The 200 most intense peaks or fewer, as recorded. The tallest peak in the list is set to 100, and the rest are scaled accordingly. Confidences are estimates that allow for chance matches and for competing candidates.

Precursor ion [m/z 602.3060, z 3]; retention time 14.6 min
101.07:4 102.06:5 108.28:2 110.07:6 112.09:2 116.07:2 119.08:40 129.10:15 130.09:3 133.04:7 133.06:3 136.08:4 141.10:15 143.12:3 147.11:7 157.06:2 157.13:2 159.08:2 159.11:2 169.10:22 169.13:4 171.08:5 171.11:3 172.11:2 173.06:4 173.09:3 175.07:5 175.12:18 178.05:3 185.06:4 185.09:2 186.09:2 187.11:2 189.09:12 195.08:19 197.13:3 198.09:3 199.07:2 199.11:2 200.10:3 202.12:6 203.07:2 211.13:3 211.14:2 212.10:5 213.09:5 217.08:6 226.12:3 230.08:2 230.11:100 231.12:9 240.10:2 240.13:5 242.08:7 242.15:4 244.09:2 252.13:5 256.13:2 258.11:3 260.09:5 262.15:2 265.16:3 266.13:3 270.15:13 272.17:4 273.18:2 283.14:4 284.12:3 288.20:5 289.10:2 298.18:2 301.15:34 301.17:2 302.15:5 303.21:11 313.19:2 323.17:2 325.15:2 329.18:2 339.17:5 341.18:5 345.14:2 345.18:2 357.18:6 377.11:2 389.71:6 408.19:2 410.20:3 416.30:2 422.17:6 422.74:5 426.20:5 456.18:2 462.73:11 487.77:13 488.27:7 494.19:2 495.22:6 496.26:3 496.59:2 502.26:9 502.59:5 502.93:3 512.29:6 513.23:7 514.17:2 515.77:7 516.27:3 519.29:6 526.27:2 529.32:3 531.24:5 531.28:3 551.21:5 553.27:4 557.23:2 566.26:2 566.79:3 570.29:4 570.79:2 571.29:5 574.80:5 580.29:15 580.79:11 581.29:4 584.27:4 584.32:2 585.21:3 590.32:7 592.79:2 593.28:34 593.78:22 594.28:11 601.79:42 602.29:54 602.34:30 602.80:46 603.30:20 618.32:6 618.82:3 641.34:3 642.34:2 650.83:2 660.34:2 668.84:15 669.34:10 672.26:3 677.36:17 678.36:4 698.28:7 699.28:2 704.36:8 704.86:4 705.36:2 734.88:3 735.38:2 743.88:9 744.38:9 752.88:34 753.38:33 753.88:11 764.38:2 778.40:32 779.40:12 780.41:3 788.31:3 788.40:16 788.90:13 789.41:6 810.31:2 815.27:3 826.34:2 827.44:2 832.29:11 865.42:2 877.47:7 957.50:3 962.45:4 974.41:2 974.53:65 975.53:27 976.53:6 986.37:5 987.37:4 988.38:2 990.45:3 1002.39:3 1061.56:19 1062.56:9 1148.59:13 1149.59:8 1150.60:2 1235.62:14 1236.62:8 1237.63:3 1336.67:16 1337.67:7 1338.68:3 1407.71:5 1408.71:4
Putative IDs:
1) TQAPATSSSPVTSASEKR (prob. 99%)
Formula: C73H125N23O30; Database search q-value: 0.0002; Protein match: Elongation factor 1-delta-like isoform X2 (LOC116290423, A0A6P8HCE4); Protein positions: 50-67; Measured neutral mass: 1803.896 Da; Residues the ladder does not order: T1-Q2, S15-E16
Fragment assignments: {"175.12": "y1+", "303.21": "y2+", "519.29": "y4+", "590.32": "y5+", "677.36": "y6+", "778.40": "y7+", "389.71": "y7++", "877.47": "y8+", "974.53": "y9+", "487.77": "y9++", "1061.56": "y10+", "531.28": "y10++", "1148.59": "y11+", "574.80": "y11++", "1235.62": "y12+", "618.32": "y12++", "1336.67": "y13+", "668.84": "y13++", "1407.71": "y14+", "704.36": "y14++", "752.88": "y15++", "788.40": "y16++", "230.11": "b2+", "301.15": "b3+", "570.29": "b6+", "502.26": "y4-NH3+", "660.34": "y6-NH3+", "957.50": "y9-NH3+", "743.88": "y15-H2O++", "212.10": "b2-H2O+", "213.09": "b2-NH3+", "283.14": "b3-H2O+", "284.12": "b3-NH3+", "202.12": "a2+", "141.10": "internal AP-CO", "157.06": "internal SS-H2O", "159.08": "internal SA", "169.10": "internal AP", "169.13": "internal PV-CO", "171.08": "internal TS-H2O", "172.11": "internal QA-CO", "173.09": "internal AT", "175.07": "internal SS", "185.09": "internal SP", "189.09": "internal TS", "197.13": "internal PV", "199.07": "internal SE-H2O", "200.10": "internal QA", "217.08": "internal SE", "240.13": "internal APA", "252.13": "internal PAT-H2O", "270.15": "internal PAT", "298.18": "internal PVT", "341.18": "internal APAT", "345.18": "internal SEK", "357.18": "internal PATS", "531.24": "internal PATSSS", "101.07": "imm(Q)", "102.06": "imm(E)", "112.09": "imm(R-NH3)", "231.12": "b2+ iso1", "302.15": "b3+ iso1", "488.27": "y9++ iso1", "618.82": "y12++ iso1", "669.34": "y13++ iso1", "678.36": "y6+ iso1", "704.86": "y14++ iso1", "705.36": "y14++ iso2", "744.38": "y15-H2O++ iso1", "753.38": "y15++ iso1", "753.88": "y15++ iso2", "779.40": "y7+ iso1", "780.41": "y7+ iso2", "788.90": "y16++ iso1", "789.41": "y16++ iso2", "975.53": "y9+ iso1", "976.53": "y9+ iso2", "1062.56": "y10+ iso1", "1149.59": "y11+ iso1", "1236.62": "y12+ iso1", "1237.63": "y12+ iso2", "1337.67": "y13+ iso1", "1338.68": "y13+ iso2", "1408.71": "y14+ iso1"}

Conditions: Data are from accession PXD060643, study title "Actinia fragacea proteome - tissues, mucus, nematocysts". Origin (species): Actinia fragacea. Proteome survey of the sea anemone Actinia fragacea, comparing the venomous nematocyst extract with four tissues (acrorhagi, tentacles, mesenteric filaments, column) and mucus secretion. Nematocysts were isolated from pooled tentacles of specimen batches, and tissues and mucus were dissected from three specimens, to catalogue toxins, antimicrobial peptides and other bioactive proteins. Sample conditions: extract: SDT buffer protein extract, trypsin digest. Cleaved with trypsin. Instrument: Q Exactive HF, HCD.